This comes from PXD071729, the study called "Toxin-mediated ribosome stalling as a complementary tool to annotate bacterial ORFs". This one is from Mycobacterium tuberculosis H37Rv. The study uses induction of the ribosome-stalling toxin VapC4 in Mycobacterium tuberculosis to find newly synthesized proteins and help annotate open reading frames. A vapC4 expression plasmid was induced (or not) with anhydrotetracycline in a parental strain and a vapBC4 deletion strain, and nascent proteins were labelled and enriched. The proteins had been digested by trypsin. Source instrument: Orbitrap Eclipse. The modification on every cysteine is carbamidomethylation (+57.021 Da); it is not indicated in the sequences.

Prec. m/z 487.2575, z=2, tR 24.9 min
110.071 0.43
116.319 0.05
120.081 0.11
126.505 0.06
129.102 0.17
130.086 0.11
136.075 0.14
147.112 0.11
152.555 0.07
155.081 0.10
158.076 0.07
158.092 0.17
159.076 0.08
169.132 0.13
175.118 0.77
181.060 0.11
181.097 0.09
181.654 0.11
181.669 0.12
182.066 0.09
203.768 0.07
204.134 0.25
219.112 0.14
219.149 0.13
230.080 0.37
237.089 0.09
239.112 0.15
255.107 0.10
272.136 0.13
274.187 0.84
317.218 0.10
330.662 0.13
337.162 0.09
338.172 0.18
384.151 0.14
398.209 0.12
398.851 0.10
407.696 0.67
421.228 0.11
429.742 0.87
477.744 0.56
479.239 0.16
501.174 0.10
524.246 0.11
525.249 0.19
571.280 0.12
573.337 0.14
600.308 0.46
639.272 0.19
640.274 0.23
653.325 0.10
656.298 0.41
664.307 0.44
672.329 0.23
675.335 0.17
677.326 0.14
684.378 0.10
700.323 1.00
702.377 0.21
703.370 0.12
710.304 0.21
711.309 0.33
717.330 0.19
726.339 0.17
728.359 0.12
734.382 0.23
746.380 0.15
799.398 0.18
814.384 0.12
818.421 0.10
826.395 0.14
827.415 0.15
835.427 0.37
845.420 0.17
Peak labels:
175.118  y1 +R
274.187  y2 +V
573.337  y5 +VAE
702.377  y6 +E
429.742  y7++ +R
272.136  b2 +DR
571.280  b5 +EVA
700.323  b6 +E
799.398  b7 +V
158.092  y1-NH3
421.228  y7-NH3++
255.107  b2-NH3
384.151  b3-NH3
672.329  a6
Leading candidate: DREVAEVR
Posterior probability: 99%
Precursor mass error: +1.6 ppm
Matched intensity: 32%
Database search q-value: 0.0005
Measured neutral mass: 972.500 Da
Residues whose order the peaks leave open: V4-A5